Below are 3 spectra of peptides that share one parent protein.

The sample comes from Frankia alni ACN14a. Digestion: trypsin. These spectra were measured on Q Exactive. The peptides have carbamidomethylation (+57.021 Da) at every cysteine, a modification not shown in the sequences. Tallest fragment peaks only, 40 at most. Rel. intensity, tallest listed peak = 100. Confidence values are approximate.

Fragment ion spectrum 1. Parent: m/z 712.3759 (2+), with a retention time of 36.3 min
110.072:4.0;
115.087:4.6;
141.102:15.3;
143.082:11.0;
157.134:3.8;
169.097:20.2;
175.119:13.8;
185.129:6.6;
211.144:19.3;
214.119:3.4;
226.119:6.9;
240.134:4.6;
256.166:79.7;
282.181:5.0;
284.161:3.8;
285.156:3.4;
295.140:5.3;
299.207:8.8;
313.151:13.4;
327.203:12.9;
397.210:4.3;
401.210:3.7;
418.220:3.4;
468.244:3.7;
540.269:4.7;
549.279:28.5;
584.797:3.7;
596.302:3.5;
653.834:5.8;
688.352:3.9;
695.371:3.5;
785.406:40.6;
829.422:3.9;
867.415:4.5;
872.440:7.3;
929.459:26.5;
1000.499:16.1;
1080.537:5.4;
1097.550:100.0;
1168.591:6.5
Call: AALAPAGSPAAQGWR
Assignment confidence: 0.99
Peak labels:
110.072:4.0 ?;
115.087:4.6 a2;
141.102:15.3 int AP-CO;
143.082:11.0 b2;
157.134:3.8 int AL-CO;
169.097:20.2 int AP;
175.119:13.8 y1;
185.129:6.6 int AL;
211.144:19.3 ?;
214.119:3.4 ?;
226.119:6.9 int PAG;
240.134:4.6 int APA;
256.166:79.7 b3;
282.181:5.0 int LAP;
284.161:3.8 ?;
285.156:3.4 ?;
295.140:5.3 ?;
299.207:8.8 a4;
313.151:13.4 int PAGS;
327.203:12.9 b4;
397.210:4.3 ?;
401.210:3.7 ?;
418.220:3.4 y3;
468.244:3.7 ?;
540.269:4.7 y11-H2O^2;
549.279:28.5 y11^2;
584.797:3.7 y12^2;
596.302:3.5 ?;
653.834:5.8 ?;
688.352:3.9 y6;
695.371:3.5 ?;
785.406:40.6 y7;
829.422:3.9 ?;
867.415:4.5 ?;
872.440:7.3 y8;
929.459:26.5 y9;
1000.499:16.1 y10;
1080.537:5.4 ?;
1097.550:100.0 y11;
1168.591:6.5 y12

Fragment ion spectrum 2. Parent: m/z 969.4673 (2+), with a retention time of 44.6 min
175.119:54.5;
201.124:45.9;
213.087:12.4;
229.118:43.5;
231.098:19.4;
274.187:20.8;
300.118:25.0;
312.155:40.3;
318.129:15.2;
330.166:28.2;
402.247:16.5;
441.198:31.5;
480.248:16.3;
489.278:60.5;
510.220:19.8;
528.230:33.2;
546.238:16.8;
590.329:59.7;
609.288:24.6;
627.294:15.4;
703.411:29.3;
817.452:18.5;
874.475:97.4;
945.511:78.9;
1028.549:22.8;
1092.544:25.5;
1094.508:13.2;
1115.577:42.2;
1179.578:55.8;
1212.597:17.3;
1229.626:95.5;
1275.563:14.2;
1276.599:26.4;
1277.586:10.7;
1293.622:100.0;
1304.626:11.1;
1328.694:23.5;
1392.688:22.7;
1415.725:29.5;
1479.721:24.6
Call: DLTESVNSM(ox)AGNLTSQVR
Assignment confidence: 0.99
Peak labels:
175.119:54.5 y1;
201.124:45.9 a2;
213.087:12.4 int TE-H2O;
229.118:43.5 b2;
231.098:19.4 int TE;
274.187:20.8 y2;
300.118:25.0 int TES-H2O;
312.155:40.3 b3-H2O;
318.129:15.2 int TES;
330.166:28.2 b3;
402.247:16.5 y3;
441.198:31.5 b4-H2O;
480.248:16.3 ?;
489.278:60.5 y4;
510.220:19.8 ?;
528.230:33.2 b5-H2O;
546.238:16.8 b5;
590.329:59.7 y5;
609.288:24.6 ?;
627.294:15.4 b6-H2O;
703.411:29.3 y6;
817.452:18.5 y7;
874.475:97.4 y8;
945.511:78.9 y9;
1028.549:22.8 y10-CH4SO;
1092.544:25.5 y10;
1094.508:13.2 ?;
1115.577:42.2 y11-CH4SO;
1179.578:55.8 y11;
1212.597:17.3 ?;
1229.626:95.5 y12-CH4SO;
1275.563:14.2 ?;
1276.599:26.4 y12-NH3;
1277.586:10.7 ?;
1293.622:100.0 y12;
1304.626:11.1 ?;
1328.694:23.5 y13-CH4SO;
1392.688:22.7 y13;
1415.725:29.5 y14-CH4SO;
1479.721:24.6 y14

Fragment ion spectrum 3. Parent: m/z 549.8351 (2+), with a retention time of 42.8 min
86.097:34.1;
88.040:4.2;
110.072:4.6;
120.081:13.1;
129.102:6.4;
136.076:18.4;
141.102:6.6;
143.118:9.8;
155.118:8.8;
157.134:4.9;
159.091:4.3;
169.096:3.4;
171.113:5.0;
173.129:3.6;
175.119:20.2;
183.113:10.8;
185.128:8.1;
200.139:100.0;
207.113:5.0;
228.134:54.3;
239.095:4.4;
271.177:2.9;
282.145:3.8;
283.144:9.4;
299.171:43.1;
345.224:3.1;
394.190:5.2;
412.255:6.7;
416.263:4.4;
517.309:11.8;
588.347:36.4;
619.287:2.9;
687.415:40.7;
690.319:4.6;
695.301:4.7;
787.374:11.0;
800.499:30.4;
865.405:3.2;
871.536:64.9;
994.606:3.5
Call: NIALVATAVAR
Assignment confidence: 0.99
Peak labels:
86.097:34.1 L/I immonium;
88.040:4.2 ?;
110.072:4.6 ?;
120.081:13.1 ?;
129.102:6.4 ?;
136.076:18.4 ?;
141.102:6.6 ?;
143.118:9.8 int VA-CO;
155.118:8.8 ?;
157.134:4.9 int IA-CO;
159.091:4.3 ?;
169.096:3.4 ?;
171.113:5.0 int VA;
173.129:3.6 ?;
175.119:20.2 y1;
183.113:10.8 ?;
185.128:8.1 int IA;
200.139:100.0 a2;
207.113:5.0 ?;
228.134:54.3 b2;
239.095:4.4 ?;
271.177:2.9 a3;
282.145:3.8 b3-NH3;
283.144:9.4 ?;
299.171:43.1 b3;
345.224:3.1 y3;
394.190:5.2 ?;
412.255:6.7 b4;
416.263:4.4 y4;
517.309:11.8 y5;
588.347:36.4 y6;
619.287:2.9 ?;
687.415:40.7 y7;
690.319:4.6 ?;
695.301:4.7 ?;
787.374:11.0 ?;
800.499:30.4 y8;
865.405:3.2 ?;
871.536:64.9 y9;
994.606:3.5 ?

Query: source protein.
Circadian input-output histidine kinase CikA (FRAAL6414, Q0RBZ3).

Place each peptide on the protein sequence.
DLTESVNSMAGNLTSQVR (163-180), NIALVATAVAR (365-375), AALAPAGSPAAQGWR (1099-1113).

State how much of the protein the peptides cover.
The covered part amounts to 44 of 1371 residues (3%).